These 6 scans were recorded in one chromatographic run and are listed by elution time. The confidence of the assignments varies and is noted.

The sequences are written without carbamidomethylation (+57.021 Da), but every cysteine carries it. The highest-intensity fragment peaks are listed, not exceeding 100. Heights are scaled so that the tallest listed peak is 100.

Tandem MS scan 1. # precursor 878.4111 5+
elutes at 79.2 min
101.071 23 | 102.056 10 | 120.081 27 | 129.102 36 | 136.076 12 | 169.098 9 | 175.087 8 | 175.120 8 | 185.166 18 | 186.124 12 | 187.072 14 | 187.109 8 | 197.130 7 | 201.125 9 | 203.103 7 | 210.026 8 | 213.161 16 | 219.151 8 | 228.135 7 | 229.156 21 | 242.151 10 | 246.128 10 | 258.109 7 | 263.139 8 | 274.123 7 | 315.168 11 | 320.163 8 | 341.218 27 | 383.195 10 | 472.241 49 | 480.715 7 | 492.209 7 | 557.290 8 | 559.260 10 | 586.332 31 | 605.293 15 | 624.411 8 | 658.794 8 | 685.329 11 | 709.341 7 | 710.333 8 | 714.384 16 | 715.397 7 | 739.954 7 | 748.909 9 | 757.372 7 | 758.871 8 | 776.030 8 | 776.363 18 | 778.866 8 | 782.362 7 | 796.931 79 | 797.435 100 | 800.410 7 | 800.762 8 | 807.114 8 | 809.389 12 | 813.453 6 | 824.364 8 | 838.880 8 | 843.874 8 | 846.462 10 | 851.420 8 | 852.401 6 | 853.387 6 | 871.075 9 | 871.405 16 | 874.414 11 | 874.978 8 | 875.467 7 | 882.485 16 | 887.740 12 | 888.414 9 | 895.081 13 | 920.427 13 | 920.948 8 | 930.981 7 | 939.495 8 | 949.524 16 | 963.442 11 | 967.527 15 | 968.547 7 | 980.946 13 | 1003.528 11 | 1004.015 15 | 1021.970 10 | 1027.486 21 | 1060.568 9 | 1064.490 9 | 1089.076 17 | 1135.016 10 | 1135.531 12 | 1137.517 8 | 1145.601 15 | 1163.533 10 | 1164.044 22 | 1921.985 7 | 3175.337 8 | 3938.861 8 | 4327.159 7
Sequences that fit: {"GKEPNIYHCIEQSFAGEVGGSAPSSHVKPVFDHNEFEER as its M+3 isotope": 0.65, "GKEPNIYHCIEQSFAGEVGGSAPSSHVKPVFDHN[Deamidated]EFEER as its M+2 isotope": 0.25}
Deamidation and a 13C precursor both add about 1 Da.
Species: Marchantia polymorpha
Measured neutral mass: 4387.019 Da (M+3 peak)
Fragment ions (first sequence): 101.071 (Imm-Q), 102.056 (Imm-E), 120.081 (Imm-F), 136.076 (Imm-Y), 169.098 (b2-NH3), 175.120 (y1), 186.124 (b2), 315.168 (b3), 480.715 (y7++), 685.329 (y17+++), 776.030 (y21+++), 776.363 (y21+++ M+1), 778.866 (b13++), 843.874 (b14-NH3++), 852.401 (b14++), 871.075 (y24+++), 871.405 (y24+++ M+1), 874.414 (parent-NH3^5), 980.946 (b17++), 1021.970 (b18-NH3++), 1027.486 (y17++), 1135.016 (y20++), 1163.533 (y21++), 1164.044 (y21++ M+1)

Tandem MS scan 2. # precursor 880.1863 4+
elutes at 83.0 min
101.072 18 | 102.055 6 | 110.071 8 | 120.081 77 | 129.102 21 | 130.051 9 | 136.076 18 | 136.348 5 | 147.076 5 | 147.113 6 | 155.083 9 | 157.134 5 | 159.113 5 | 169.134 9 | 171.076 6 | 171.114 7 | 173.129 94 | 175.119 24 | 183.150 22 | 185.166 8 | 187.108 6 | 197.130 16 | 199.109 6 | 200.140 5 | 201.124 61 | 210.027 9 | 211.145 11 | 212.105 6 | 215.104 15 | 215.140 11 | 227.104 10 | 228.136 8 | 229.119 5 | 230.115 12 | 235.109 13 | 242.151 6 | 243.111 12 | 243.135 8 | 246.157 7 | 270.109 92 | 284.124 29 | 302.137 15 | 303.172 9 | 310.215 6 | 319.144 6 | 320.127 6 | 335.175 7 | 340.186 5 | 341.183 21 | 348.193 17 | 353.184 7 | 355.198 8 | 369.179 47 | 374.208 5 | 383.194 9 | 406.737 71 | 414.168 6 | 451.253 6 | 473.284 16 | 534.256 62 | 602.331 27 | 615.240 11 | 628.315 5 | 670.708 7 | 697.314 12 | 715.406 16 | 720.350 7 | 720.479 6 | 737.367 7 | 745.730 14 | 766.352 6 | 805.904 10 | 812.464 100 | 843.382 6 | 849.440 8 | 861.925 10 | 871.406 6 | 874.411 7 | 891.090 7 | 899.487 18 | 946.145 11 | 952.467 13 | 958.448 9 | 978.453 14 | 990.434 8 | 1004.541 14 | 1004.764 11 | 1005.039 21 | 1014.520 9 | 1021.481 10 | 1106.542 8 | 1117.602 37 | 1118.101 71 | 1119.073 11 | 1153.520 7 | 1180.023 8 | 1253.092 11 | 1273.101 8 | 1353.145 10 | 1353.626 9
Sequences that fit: {"SLFSTQPVLPTHREEPEPLDDDN[Deamidated]SPLENLAR": 0.60, "SLFSTQPVLPTHREEPEPLDDDNSPLENLAR as its M+1 isotope": 0.15}
Deamidation and a 13C precursor both add about 1 Da.
Measured neutral mass: 3516.716 Da
Fragment ions (first sequence): 101.072 (Imm-Q), 102.055 (Imm-E), 110.071 (Imm-H), 120.081 (Imm-F), 173.129 (a2), 175.119 (y1), 201.124 (b2), 246.157 (y2), 310.215 (internal PVL), 340.186 (internal EPL), 348.193 (b3), 406.737 (y7++), 473.284 (y4), 602.331 (y5), 715.406 (y6), 812.464 (y7), 899.487 (y8), 1014.520 (y9), 1106.542 (y29+++), 1273.101 (y22++), 1353.626 (b24++)

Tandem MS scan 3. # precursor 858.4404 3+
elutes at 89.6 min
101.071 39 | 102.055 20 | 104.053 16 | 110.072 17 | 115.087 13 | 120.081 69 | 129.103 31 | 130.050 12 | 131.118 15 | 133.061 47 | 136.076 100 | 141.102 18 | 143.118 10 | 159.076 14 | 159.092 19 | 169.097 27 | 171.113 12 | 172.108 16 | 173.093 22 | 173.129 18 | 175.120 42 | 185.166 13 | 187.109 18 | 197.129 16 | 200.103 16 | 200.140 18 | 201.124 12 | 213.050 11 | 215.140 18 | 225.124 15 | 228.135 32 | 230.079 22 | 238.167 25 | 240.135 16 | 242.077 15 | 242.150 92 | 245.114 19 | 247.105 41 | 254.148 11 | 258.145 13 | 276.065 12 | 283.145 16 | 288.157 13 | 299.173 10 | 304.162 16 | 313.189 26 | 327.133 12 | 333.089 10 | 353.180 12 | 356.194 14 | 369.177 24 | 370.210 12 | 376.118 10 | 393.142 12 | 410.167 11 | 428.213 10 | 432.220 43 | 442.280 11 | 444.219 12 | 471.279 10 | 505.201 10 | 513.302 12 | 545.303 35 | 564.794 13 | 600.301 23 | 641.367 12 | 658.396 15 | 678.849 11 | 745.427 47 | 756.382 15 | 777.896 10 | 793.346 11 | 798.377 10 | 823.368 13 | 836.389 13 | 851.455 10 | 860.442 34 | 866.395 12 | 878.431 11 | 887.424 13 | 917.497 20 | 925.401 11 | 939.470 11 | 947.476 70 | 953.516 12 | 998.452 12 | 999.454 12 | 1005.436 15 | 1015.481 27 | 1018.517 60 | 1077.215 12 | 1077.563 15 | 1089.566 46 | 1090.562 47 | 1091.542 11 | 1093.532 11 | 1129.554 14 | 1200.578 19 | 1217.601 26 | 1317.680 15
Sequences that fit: {"LQASLQDMQLQVQAASDSLIQER as its M+1 isotope": 0.98}
PTMs: none
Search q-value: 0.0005
Species: Marchantia polymorpha
Measured neutral mass: 2572.299 Da (M+1 peak)
Fragment ions: 101.071 (Imm-Q), 102.055 (Imm-E), 104.053 (Imm-M), 175.120 (y1), 225.124 (b2-NH3), 242.150 (b2), 299.173 (internal VQA), 304.162 (y2), 313.189 (b3), 356.194 (internal QVQ), 370.210 (internal QLQ), 432.220 (y3), 513.302 (b5), 545.303 (y4), 600.301 (y11-H2O++), 641.367 (b6), 658.396 (y5), 745.427 (y6), 756.382 (b7), 860.442 (y7), 887.424 (b8), 947.476 (y8), 998.452 (b9-NH3), 999.454 (b9-NH3 M+1), 1015.481 (b9), 1018.517 (y9), 1089.566 (y10), 1090.562 (y10 M+1), 1200.578 (y11-NH3), 1217.601 (y11)

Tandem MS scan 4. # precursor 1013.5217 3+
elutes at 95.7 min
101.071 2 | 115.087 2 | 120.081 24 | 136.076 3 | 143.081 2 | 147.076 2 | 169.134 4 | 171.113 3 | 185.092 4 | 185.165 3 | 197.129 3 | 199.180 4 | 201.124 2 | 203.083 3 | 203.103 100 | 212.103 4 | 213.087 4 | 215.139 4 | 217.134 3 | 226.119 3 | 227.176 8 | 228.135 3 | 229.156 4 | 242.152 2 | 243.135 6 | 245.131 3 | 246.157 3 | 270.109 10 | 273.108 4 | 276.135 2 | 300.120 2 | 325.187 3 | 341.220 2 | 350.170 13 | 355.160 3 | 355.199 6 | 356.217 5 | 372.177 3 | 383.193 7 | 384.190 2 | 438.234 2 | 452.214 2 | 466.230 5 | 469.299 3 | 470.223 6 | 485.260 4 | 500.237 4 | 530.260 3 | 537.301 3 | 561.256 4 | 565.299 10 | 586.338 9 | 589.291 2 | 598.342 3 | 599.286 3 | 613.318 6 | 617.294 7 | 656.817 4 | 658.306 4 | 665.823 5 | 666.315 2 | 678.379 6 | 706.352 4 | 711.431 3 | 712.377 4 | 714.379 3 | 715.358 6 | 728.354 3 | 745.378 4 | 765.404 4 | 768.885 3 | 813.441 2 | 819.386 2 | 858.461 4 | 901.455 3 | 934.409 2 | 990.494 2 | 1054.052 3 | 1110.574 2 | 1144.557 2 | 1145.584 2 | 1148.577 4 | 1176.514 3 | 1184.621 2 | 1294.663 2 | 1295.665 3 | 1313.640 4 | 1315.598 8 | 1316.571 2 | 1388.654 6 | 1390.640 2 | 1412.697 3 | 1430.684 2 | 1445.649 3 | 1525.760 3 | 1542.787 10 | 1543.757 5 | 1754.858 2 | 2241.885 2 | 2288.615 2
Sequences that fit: {"QFLENIRQDGEVLPDGPVVISPDGLFPS": 0.90}
PTMs: none
Error: +1.2 ppm
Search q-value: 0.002
Measured neutral mass: 3037.543 Da
Cleavage: one end was not made by the enzyme
Fragment ions: 101.071 (a1), 120.081 (Imm-F), 169.134 (internal PV-CO), 171.113 (internal GL), 185.092 (y2-H2O), 197.129 (internal PV), 201.124 (internal IS), 203.103 (y2), 213.087 (internal PD), 215.139 (internal LE-CO), 228.135 (internal NI), 243.135 (internal LE), 270.109 (internal PDG), 276.135 (b2), 300.120 (internal SPD), 350.170 (y3), 383.193 (internal LPDG), 466.230 (internal PDGPV), 530.260 (internal PDGLF), 565.299 (internal PDGPVV), 617.294 (y6-H2O), 656.817 (b11-H2O++), 665.823 (b11++), 706.352 (b12-H2O++), 715.358 (b12++), 728.354 (b6-NH3), 745.378 (b6), 819.386 (y8), 1054.052 (b19++), 1110.574 (b20++), 1144.557 (b9), 1145.584 (b21-NH3++), 1412.697 (b12-NH3), 1525.760 (b13-NH3), 1542.787 (b13), 1754.858 (b15)

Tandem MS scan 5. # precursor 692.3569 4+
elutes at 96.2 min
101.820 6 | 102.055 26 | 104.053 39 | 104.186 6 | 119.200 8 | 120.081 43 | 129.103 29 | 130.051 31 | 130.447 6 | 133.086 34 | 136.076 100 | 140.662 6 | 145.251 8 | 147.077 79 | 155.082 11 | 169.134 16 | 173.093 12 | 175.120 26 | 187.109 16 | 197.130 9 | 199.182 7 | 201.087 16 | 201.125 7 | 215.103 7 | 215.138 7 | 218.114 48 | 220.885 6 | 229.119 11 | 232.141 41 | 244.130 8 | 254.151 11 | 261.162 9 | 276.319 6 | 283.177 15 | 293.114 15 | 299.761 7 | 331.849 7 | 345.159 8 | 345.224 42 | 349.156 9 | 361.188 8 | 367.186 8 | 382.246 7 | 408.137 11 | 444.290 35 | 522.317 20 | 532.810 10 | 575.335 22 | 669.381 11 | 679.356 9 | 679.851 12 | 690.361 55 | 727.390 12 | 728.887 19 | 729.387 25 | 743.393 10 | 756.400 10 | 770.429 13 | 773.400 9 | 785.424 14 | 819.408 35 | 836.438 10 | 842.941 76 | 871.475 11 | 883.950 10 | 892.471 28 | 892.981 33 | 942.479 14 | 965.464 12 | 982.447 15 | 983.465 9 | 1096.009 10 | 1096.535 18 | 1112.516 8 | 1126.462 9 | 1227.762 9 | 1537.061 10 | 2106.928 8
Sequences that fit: {"SKADDLLITRDEVLDVYEDMVLGR as its M+1 isotope": 0.99}
PTMs: none
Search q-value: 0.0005
Species: Marchantia polymorpha
Measured neutral mass: 2765.398 Da (M+1 peak)
Fragment ions: 102.055 (Imm-E), 104.053 (Imm-M), 136.076 (Imm-Y), 175.120 (y1), 187.109 (internal DV-CO), 197.130 (internal IT-H2O), 201.125 (internal DL-CO), 215.103 (internal DV), 215.138 (internal IT), 229.119 (internal DL), 232.141 (y2), 293.114 (internal YE), 345.224 (y3), 408.137 (internal YED), 444.290 (y4), 575.335 (y5), 679.356 (b12++), 679.851 (b12++ M+1), 690.361 (y6), 728.887 (b13++), 729.387 (b13++ M+1), 743.393 (b7), 785.424 (b14++), 819.408 (y7), 842.941 (b15++), 883.950 (b16-NH3++), 892.471 (b16++), 892.981 (b16++ M+1)

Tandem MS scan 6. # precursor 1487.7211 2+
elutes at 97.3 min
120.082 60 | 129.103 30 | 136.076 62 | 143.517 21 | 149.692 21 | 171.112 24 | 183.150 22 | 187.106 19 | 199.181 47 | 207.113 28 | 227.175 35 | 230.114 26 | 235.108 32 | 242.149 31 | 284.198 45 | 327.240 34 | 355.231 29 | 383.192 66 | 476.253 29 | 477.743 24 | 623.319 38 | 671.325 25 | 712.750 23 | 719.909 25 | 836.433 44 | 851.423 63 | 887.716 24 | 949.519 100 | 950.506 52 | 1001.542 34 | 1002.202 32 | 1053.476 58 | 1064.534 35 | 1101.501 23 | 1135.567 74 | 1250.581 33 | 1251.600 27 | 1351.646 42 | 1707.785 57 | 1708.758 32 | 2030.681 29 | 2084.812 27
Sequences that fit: {"LLGASFFDSDLTGADLTDADLRGADFSLA": 0.90}
PTMs: none
Error: +1.1 ppm
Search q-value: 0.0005
Species: Marchantia polymorpha
Measured neutral mass: 2973.428 Da
Cleavage: one end was not made by the enzyme
Fragment ions: 120.082 (Imm-F), 171.112 (internal LG), 199.181 (a2), 207.113 (internal SF-CO), 227.175 (b2), 230.114 (internal TGA), 235.108 (internal SF), 242.149 (internal LGA), 284.198 (b3), 327.240 (a4), 355.231 (b4), 836.433 (y8), 851.423 (b8), 949.519 (y9), 1053.476 (b10), 1064.534 (y10), 1135.567 (y11), 1250.581 (y12), 1351.646 (y13), 1707.785 (y17)

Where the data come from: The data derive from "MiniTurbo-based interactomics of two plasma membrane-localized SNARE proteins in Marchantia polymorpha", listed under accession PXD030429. Organism: Marchantia polymorpha. The digestion used trypsin. The peptide ions were fragmented by HCD; the mass spectrometer was Q Exactive.